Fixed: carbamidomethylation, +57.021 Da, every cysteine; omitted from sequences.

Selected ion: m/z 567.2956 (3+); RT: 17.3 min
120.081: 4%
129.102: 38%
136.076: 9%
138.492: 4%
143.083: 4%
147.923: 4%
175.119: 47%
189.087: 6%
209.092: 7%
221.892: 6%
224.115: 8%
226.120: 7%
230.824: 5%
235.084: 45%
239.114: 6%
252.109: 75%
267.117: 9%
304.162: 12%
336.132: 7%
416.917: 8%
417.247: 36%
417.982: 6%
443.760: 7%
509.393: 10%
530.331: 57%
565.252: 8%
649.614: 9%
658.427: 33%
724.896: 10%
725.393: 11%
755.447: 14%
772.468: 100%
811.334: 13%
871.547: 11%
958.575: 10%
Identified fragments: {"175.119": "y1", "304.162": "y2", "417.247": "y3", "530.331": "y4", "658.427": "y5", "772.468": "y6", "871.547": "y7", "958.575": "y8", "724.896": "y13++", "252.109": "b2", "755.447": "y6-NH3", "235.084": "b2-NH3", "336.132": "b3-NH3", "811.334": "b8-H2O", "224.115": "a2", "189.087": "int(TS)", "239.114": "int(HT)", "725.393": "y13++ isotope"}
Peptide candidates:
  NHTSTSNSVNKLLER | 99%
Chemical formula: C69H118N24O26
Precursor error: +0.0 ppm
Matched intensity: 77%
Bond coverage: 9 of 14
Protein match: Caveolae-associated protein 2 (cavin2, A0A1S3PL20)
Species: Salmo salar

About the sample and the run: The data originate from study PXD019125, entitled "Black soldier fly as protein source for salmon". The sample is from Salmo salar. Sample details: material: skin mucus; time: 7 weeks of feeding. The sample was digested using trypsin. For these measurements the instrument was Q Exactive and fragmentation was done by HCD.